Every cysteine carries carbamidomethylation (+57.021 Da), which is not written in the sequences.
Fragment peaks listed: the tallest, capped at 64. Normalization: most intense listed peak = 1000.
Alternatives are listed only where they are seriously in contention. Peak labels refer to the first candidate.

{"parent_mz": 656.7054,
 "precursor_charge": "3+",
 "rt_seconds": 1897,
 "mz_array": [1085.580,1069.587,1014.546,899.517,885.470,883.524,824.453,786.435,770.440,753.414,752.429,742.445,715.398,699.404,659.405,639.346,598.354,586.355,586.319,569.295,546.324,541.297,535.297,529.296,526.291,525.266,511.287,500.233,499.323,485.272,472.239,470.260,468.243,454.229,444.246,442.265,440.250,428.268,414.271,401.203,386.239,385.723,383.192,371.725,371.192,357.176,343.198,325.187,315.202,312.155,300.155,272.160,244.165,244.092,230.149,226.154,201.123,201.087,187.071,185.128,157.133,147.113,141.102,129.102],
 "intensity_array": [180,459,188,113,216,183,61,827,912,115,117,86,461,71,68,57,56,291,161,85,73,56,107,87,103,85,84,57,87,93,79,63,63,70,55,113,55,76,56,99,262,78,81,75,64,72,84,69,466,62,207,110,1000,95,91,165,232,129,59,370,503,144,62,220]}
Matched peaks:
ion	m/z
y1-H2O	129.10
y1	147.11
a2	157.13
b2	185.13
internal-AD	187.07
internal-AE	201.09
internal-SI	201.12
y2-H2O	226.15
internal-TK	230.15
internal-DQ	244.09
y2	244.17
internal-SIA	272.16
internal-IAD	300.16
y3	315.20
internal-SIAA	343.20
internal-DQL	357.18
internal-ADIA	371.19
b7 2+	385.72
y4	386.24
internal-IAES	401.20
b4	414.27
b8 2+	442.27
internal-DQLI	470.26
internal-KDQL	485.27
y5	499.32
b5-H2O	511.29
b10-H2O 2+	526.29
b5	529.30
b10 2+	535.30
y6	586.36
b6-H2O	639.35
y7	715.40
a7	742.45
b7-H2O	752.43
b7-NH3	753.41
b7	770.44
y8	786.44
b8	883.52
y9	899.52
y10	1014.55
b10	1069.59
y11	1085.58
Interpretation: ALTKDQLIADIAESIAAPK [99%]
PTMs: none
Elemental formula: C87H150N22O29
Calculated mass: 1967.0939 Da
Bonds covered: 15 of 18
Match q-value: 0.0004

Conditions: Metaproteomic analysis of biological traces recovered from historical garments to identify proteins from humans, microbes and other organisms. Thirteen textile samples were analysed. Conditions of this sample: material: biological traces on historical clothing; extract: SDS-PAGE single band, trypsin digest. Enzyme: trypsin. Run on Orbitrap Astral.